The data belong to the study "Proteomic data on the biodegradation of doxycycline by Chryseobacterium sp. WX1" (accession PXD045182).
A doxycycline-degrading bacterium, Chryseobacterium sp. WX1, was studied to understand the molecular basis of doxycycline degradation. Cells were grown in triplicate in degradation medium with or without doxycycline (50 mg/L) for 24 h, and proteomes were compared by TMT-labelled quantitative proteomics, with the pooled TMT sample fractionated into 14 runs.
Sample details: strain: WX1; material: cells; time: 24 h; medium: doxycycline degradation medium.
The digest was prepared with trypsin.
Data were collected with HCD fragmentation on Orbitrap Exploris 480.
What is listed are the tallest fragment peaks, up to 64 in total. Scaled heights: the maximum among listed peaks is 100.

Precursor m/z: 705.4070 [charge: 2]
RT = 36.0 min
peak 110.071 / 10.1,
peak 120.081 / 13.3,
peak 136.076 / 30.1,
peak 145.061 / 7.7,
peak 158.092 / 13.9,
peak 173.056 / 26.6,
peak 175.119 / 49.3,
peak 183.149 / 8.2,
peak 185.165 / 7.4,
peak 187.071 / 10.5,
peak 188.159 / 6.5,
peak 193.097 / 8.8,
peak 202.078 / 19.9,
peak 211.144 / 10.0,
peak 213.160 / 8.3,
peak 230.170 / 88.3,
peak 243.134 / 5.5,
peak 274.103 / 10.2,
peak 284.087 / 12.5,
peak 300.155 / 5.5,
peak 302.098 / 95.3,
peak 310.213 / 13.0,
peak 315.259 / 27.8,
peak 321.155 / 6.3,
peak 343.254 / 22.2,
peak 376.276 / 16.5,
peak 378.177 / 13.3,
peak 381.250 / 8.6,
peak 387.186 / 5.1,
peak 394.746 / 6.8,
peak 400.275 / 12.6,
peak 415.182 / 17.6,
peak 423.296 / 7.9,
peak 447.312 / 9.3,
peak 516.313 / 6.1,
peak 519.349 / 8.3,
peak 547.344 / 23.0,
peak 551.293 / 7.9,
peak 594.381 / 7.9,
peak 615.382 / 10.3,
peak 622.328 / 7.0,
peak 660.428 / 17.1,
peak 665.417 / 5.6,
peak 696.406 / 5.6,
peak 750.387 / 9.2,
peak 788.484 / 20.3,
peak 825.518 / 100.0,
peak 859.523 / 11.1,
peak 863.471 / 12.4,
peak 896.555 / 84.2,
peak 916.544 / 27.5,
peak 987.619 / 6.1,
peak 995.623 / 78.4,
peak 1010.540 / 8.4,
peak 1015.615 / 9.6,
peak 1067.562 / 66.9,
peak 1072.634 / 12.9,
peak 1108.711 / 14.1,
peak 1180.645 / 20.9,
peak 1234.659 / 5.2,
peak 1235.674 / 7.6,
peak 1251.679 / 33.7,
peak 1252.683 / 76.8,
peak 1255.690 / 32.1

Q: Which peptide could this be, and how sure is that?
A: DGEIVAPIVIVER
Conf.: 0.90

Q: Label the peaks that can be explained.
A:
y1: 175.12
y4: 516.31
y5: 615.38
y7: 825.52
y8: 896.56
y9: 995.62
y10: 1108.71
b2: 173.06
b3: 302.10
b4: 415.18
y1-NH3: 158.09
b3-H2O: 284.09
a2: 145.06
a3: 274.10
a4: 387.19
int. GEI: 300.16
int. PIV: 310.21
int. IVAP: 381.25
int. PIVI: 423.30